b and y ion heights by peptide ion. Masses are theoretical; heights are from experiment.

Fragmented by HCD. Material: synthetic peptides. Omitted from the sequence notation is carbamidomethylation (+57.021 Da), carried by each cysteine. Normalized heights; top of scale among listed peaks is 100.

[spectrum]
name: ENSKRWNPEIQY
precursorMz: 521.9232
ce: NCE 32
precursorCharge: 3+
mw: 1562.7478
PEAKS
182.081 ... 100 (y1)
244.093 ... 8 (b2)
310.140 ... 2 (y2)
458.225 ... 7 (b7++)
506.752 ... 10 (b8++)
553.275 ... 7 (y8++)
571.273 ... 76 (b9++)
615.321 ... 2 (b5)
627.815 ... 32 (b10++)
691.844 ... 5 (b11++)
801.400 ... 2 (b6)
915.443 ... 17 (b7)
1012.496 ... 4 (b8)
1141.538 ... 11 (b9)
1254.623 ... 2 (b10)

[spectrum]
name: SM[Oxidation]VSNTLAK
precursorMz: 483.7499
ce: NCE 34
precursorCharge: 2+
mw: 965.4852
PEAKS
147.113 ... 21 (y1)
218.150 ... 25 (y2)
235.075 ... 62 (b2)
331.234 ... 13 (y3)
334.143 ... 7 (b3)
421.175 ... 1 (b4)
432.282 ... 9 (y4)
440.234 ... 2 (y8++)
546.325 ... 10 (y5)
633.357 ... 77 (y6)
636.266 ... 3 (b6)
732.425 ... 100 (y7)
879.460 ... 1 (y8)

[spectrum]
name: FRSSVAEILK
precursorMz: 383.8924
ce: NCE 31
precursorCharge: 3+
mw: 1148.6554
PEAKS
147.113 ... 48 (y1)
196.108 ... 1 (b3++)
239.624 ... 1 (b4++)
260.197 ... 56 (y2)
287.184 ... 2 (y5++)
304.177 ... 12 (b2)
373.281 ... 27 (y3)
391.209 ... 9 (b3)
478.241 ... 100 (b4)
502.324 ... 28 (y4)
573.361 ... 48 (y5)
577.309 ... 46 (b5)
648.346 ... 12 (b6)
672.429 ... 3 (y6)
777.389 ... 10 (b7)